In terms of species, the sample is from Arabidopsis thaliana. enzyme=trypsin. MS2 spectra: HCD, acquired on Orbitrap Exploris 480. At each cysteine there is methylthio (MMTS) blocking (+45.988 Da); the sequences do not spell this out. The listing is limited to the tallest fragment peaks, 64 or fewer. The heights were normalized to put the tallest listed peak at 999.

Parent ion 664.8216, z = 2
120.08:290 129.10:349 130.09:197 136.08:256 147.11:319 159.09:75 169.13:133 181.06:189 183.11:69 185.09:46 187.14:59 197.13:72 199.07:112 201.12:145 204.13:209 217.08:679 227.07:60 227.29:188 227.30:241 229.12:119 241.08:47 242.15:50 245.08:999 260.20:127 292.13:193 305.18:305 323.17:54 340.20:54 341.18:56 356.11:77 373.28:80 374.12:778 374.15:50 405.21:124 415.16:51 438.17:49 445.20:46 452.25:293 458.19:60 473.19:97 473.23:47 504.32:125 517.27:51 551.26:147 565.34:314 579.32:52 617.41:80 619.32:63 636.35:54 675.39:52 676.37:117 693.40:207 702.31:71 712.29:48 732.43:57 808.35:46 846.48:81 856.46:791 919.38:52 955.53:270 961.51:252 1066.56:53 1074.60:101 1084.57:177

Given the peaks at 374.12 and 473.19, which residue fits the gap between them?
Gap: 99.07 | Match: valine (V) | Residue mass: 99.07

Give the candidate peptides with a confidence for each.
DEEVYQLFTGK
Posterior probability: 99%

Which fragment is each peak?
147.11 y1, 204.13 y2, 305.18 y3, 452.25 y4, 565.34 y5, 693.40 y6, 856.46 y7, 955.53 y8, 1084.57 y9, 245.08 b2, 374.12 b3, 473.19 b4, 129.10 y1-H2O, 130.09 y1-NH3, 675.39 y6-H2O, 676.37 y6-NH3, 1066.56 y9-H2O, 227.07 b2-H2O, 356.11 b3-H2O, 217.08 a2, 445.20 a4, 201.12 EV-CO internal, 229.12 EV internal, 242.15 QL internal, 292.13 YQ internal, 405.21 YQL internal, 120.08 imm(F), 136.08 imm(Y)

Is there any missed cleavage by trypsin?
Count: 0.

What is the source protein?
At5g46840 (MZA15.26, Q9LUK6), residues 296 to 306 (other genes whose proteins hold it: 3).

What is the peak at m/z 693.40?
The ion y6 accounts for m/z 693.40: the last 6 residues (QLFTGK), charge 1+.

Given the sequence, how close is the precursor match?
Theory gives m/z 664.8221; the error is then -0.7 ppm.